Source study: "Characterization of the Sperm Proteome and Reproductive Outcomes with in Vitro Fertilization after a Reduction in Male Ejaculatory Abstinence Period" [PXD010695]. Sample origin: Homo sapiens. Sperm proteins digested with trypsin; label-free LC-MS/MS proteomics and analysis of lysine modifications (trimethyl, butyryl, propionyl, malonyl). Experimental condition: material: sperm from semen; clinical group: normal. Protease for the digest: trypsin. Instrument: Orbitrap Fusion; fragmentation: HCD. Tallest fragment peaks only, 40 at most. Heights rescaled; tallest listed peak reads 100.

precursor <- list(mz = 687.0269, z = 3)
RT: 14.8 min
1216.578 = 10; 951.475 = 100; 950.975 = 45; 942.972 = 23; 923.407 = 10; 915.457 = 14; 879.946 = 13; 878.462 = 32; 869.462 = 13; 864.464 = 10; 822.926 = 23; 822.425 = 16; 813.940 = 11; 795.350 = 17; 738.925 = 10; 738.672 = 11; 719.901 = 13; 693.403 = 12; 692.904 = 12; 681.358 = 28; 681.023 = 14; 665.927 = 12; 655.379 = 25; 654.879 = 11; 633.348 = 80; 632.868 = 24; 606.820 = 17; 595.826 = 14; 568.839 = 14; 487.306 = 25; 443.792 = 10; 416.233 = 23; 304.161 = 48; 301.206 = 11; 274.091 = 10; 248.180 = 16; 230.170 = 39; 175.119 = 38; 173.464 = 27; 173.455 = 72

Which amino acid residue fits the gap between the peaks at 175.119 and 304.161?
Gap of 129.042 observed, consistent with residue mass 129.043 for glutamate (E).

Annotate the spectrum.
y_1 = 175.119; y_2 = 304.161; y_7 = 795.350; y_8 = 923.407; y_12++ = 822.425; y_13++ = 879.946; b_1 = 301.206; b_2 = 416.233; b_4++ = 443.792; b_5++ = 487.306; b_6++ = 568.839; b_7++ = 632.868; b_9++ = 719.901; b_11++ = 813.940; b_12++ = 878.462; b_12-H2O++ = 869.462; prec-H2O+++ = 681.023; prec-NH3+++ = 681.358; whole tag = 230.170; y_12++ isotope = 822.926

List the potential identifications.
[TMT6plex]-AN[Deamidated]K[TMT6plex]ISYQSSSTEER, 0.99

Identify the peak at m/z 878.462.
The identity of the m/z 878.462 peak is b_12++: the first 12 residues (ANKISYQSSSTE), charge 2+.

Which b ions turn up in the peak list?
b1, b2, b4, b5, b6, b7, b9, b11 and b12.